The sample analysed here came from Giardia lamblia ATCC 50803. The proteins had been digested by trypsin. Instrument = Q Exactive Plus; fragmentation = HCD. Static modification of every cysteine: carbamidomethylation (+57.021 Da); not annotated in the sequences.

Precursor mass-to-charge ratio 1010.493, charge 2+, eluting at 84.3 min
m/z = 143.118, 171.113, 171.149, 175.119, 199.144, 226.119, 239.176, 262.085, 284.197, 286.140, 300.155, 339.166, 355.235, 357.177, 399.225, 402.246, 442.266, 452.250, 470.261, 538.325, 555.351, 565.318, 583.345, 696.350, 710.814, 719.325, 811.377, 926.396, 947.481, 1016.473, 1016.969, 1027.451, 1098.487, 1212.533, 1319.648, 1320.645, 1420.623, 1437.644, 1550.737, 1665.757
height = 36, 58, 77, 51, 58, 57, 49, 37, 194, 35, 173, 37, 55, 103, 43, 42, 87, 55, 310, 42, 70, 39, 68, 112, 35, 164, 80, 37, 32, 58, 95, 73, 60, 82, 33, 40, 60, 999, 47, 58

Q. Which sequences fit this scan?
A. GIIADIPQNATDDMYLNR, probability 0.99

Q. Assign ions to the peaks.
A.
| m/z | ion |
|---|---|
| 175.119 | y1 |
| 402.246 | y3 |
| 696.350 | y5 |
| 811.377 | y6 |
| 926.396 | y7 |
| 1027.451 | y8 |
| 1098.487 | y9 |
| 1212.533 | y10 |
| 1437.644 | y12 |
| 719.325 | y12^2 |
| 1550.737 | y13 |
| 1665.757 | y14 |
| 171.113 | b2 |
| 284.197 | b3 |
| 355.235 | b4 |
| 470.261 | b5 |
| 583.345 | b6 |
| 1420.623 | y12-NH3 |
| 710.814 | y12-NH3^2 |
| 452.250 | b5-H2O |
| 143.118 | a2 |
| 442.266 | a5 |
| 555.351 | a6 |
| 226.119 | PQ internal |
| 300.155 | IAD internal |

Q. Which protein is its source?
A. Ankyrin repeat protein 1 (GL50803_004767, A0A644F929, Giardia intestinalis), residues 181 to 198.

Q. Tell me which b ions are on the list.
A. b2, b3, b4, b5 and b6.